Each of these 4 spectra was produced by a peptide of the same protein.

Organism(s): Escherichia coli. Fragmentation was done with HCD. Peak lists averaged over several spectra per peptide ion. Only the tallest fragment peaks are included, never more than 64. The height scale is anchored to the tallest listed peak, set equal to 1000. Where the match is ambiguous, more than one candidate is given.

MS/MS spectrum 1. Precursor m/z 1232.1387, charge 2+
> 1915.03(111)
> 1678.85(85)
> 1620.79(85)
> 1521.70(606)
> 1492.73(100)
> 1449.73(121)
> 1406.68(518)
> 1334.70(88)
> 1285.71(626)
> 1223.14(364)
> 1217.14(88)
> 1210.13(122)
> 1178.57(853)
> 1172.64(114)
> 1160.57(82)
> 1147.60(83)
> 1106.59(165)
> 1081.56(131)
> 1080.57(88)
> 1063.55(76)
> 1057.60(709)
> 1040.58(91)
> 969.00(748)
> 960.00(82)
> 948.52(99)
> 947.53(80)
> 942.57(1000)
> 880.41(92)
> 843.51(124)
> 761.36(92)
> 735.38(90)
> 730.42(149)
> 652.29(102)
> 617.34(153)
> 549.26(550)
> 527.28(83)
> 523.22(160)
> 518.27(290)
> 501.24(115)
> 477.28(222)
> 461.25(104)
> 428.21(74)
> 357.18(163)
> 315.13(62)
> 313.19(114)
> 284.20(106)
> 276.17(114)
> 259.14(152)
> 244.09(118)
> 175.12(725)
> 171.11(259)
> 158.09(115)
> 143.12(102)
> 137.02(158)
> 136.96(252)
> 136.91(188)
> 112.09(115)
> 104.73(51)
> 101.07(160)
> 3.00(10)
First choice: VALQDAGLSVSDIDDVILVGGQTR with a sodium ion in place of a proton (+21.982 Da) (unlocalised)
Match confidence: almost certain
Explained peaks: 101.07 Q immonium, 112.09 R-NH3 immonium, 143.12 a2, 158.09 y1-NH3, 171.11 b2, 175.12 y1, 259.14 y2-NH3, 276.17 y2, 284.20 b3, 313.19 internal ALQ, 461.25 y4, 501.24 y5-NH3, 518.27 y5, 549.26 b5, 617.34 y6, 730.42 y7, 735.38 y14-H2O++, 843.51 y8, 942.57 y9, 1040.58 y10-NH3, 1057.60 y10, 1160.57 b12-H2O, 1172.64 y11, 1178.57 b12, 1223.14 precursor-H2O++, 1285.71 y12, 1406.68 b14, 1521.70 b15, 1915.03 y19

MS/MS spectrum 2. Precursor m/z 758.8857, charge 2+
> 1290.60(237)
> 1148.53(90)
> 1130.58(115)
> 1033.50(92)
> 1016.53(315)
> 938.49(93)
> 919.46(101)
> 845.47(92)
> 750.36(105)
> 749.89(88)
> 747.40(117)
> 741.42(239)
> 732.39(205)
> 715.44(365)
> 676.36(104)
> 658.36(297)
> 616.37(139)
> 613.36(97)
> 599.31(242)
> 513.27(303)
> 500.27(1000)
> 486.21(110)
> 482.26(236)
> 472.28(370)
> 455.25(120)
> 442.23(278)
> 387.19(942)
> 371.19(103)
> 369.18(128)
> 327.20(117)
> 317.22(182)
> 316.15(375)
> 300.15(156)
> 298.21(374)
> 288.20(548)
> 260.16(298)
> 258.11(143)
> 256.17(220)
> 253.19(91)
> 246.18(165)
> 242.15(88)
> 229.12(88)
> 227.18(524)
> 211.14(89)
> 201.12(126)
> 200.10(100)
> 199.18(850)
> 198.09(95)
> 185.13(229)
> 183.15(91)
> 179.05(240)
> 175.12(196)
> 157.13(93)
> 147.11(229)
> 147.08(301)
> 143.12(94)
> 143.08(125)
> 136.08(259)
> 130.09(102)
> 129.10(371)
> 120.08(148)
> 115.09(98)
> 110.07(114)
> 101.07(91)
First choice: IIAADNGDAWVE(+15.99)VK
Match confidence: almost certain
Explained peaks: 129.10 y1-H2O, 130.09 y1-NH3, 147.11 y1, 199.18 a2, 227.18 b2, 246.18 y2, 256.17 internal IAA, 258.11 internal AAD, 298.21 b3, 371.19 internal IAAD, 472.28 y4-H2O, 658.36 y5-H2O, 676.36 y5, 747.40 y6, 749.89 precursor-H2O++, 750.36 precursor-NH3++, 919.46 y8, 1033.50 y9, 1148.53 y10, 1290.60 y12

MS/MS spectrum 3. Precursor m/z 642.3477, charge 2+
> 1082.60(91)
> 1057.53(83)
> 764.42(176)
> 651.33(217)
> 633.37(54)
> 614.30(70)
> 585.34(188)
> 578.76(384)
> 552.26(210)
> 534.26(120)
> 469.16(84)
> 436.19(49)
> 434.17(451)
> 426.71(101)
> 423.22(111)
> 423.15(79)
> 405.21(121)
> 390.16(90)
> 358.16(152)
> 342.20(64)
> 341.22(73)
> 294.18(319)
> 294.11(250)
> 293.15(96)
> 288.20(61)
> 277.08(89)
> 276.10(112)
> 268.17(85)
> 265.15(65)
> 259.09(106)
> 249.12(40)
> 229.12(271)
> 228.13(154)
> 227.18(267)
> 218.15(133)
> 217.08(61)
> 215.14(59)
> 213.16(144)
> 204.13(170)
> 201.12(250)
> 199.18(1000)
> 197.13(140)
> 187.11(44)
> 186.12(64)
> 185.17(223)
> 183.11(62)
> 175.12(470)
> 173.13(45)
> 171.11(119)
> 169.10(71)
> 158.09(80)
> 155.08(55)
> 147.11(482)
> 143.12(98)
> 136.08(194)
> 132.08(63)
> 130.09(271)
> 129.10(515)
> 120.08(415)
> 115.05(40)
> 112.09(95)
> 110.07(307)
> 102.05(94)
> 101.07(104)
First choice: LINY(+15.99)LVEEFK
Match confidence: almost certain
Explained peaks: 102.05 E immonium, 120.08 F immonium, 129.10 y1-H2O, 130.09 y1-NH3, 136.08 Y immonium, 147.11 y1, 199.18 a2, 227.18 b2, 294.18 y2, 341.22 b3, 342.20 internal LVE, 358.16 internal VEE, 405.21 y3-H2O, 423.22 y3, 534.26 y4-H2O, 552.26 y4, 633.37 b5, 651.33 y5, 764.42 y6, 1057.53 y8

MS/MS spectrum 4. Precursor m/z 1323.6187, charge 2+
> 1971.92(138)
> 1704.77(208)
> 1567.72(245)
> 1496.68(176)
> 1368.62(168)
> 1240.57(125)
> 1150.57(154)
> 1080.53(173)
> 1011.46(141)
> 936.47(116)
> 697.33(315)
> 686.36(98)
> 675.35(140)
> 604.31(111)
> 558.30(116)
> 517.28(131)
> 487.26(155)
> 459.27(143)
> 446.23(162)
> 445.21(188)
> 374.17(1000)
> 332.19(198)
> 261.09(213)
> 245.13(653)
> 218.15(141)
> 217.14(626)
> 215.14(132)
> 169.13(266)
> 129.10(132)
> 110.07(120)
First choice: LMEIAQQQHAQQQTAGADASANNAK + a sodium ion in place of a proton (+21.982 Da) (site open)
Match confidence: almost certain
Explained peaks: 110.07 H immonium, 129.10 y1-H2O, 217.14 a2, 218.15 y2, 245.13 b2, 261.09 internal ME, 332.19 y3, 374.17 b3, 445.21 internal MEIA, 446.23 y4, 459.27 a4, 487.26 b4, 517.28 y5, 558.30 b5, 604.31 y6, 675.35 y7, 686.36 b6, 1011.46 y11, 1150.57 b10, 1240.57 y13, 1368.62 y14, 1496.68 y15, 1567.72 y16, 1704.77 y17, 1971.92 b18

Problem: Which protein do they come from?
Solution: Chaperone protein DnaK (dnaK, P0A6Y8).

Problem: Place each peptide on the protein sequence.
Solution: IIAADNGDAWVEVK (93-106), LINYLVEEFK (236-245), VALQDAGLSVSDIDDVILVGGQTR (322-345), LMEIAQQQHAQQQTAGADASANNAK (598-622).

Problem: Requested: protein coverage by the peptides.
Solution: Coverage by residue: 73 of 638 (11%).